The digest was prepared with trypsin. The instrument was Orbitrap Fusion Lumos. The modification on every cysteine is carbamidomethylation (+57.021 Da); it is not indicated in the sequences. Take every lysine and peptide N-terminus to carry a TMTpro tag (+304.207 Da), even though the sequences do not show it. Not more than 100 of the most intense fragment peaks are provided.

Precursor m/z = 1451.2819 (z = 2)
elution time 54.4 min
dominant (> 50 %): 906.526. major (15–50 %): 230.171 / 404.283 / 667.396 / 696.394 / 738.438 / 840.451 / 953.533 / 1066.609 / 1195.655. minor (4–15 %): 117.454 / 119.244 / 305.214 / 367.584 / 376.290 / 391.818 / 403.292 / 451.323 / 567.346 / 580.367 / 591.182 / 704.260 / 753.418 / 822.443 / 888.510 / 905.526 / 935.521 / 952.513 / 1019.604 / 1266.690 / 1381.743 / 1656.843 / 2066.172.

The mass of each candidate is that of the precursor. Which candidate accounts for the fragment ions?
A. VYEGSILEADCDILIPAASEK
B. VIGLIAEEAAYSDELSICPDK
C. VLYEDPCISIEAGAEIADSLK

Result: A, VYEGSILEADCDILIPAASEK. Per candidate, the matched b and y ions number 16 for A, 2 for B and 2 for C.

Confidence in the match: 0.99
Annotation: 906.526 -> y6, 840.451 -> b5, 404.283 -> b1, 953.533 -> b6, 667.396 -> y3, 696.394 -> b3, 1066.609 -> b7, 738.438 -> y4, 1195.655 -> b8, 451.323 -> y1, 376.290 -> a1, 567.346 -> b2, 305.214 -> intact tag, 1019.604 -> y7, 935.521 -> b6-18, 753.418 -> b4, 1266.690 -> b9, 580.367 -> y2, 822.443 -> b5-18, 888.510 -> y6-18, 1381.743 -> b10